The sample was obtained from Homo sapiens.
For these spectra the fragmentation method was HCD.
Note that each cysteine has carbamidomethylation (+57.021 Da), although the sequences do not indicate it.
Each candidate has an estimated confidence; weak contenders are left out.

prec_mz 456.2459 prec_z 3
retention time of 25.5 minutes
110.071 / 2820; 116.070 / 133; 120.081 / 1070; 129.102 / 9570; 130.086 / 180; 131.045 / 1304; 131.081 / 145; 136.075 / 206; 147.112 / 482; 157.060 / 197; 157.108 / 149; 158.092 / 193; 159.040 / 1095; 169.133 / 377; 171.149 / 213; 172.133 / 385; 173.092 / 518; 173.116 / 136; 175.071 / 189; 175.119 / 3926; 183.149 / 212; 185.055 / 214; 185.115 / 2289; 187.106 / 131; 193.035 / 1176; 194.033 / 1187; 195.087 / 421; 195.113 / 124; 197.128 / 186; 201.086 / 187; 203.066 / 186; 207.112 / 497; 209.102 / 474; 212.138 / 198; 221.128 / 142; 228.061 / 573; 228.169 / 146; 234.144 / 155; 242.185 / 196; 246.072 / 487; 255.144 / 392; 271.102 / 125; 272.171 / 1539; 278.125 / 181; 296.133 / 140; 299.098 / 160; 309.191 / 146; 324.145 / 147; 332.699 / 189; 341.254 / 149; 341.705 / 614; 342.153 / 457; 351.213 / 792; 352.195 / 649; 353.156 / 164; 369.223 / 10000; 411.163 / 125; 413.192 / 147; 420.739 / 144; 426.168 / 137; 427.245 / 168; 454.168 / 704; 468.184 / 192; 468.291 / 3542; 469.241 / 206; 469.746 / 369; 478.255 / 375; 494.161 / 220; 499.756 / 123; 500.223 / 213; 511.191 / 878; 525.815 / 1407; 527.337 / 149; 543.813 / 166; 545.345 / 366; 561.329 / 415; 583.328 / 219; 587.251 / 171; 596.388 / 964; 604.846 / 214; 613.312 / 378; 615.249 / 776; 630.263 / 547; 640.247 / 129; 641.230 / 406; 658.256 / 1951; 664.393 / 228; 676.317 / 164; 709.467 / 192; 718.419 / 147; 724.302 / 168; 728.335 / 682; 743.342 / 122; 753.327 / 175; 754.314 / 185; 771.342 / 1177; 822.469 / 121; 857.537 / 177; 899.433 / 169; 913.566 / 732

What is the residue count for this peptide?
12 residues.

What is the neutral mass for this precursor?
Multiplying (m/z − 1.00728) by 3 gives a neutral mass of 1365.716 Da.

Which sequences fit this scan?
(carb)-DSAHGFLKVPPR 99%

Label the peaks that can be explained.
110.071 is imm(H); 120.081 is imm(F); 131.045 is a1; 157.108 is y1-H2O; 158.092 is y1-NH3; 159.040 is b1; 169.133 is int. VP-CO; 175.119 is y1; 185.115 is y3²⁺; 195.087 is int. HG; 195.113 is int. PP; 197.128 is int. VP; 209.102 is int. AH; 228.061 is b2-H2O; 228.169 is int. KV; 242.185 is int. LK; 246.072 is b2; 255.144 is y2-NH3; 272.171 is y2; 278.125 is int. SAH-H2O; 296.133 is int. SAH; 299.098 is b3-H2O; 341.254 is int. LKV; 342.153 is int. HGF; 351.213 is y3-H2O; 352.195 is y3-NH3; 353.156 is int. SAHG; 369.223 is y3; 413.192 is int. AHGF; 454.168 is b4; 468.291 is y4; 499.756 is b9²⁺; 511.191 is b5; 525.815 is y9²⁺; 561.329 is y10²⁺; 596.388 is y5; 604.846 is y11²⁺; 630.263 is a6; 640.247 is b6-H2O; 658.256 is b6; 709.467 is y6; 743.342 is a7; 753.327 is b7-H2O; 771.342 is b7; 899.433 is b8; 913.566 is y8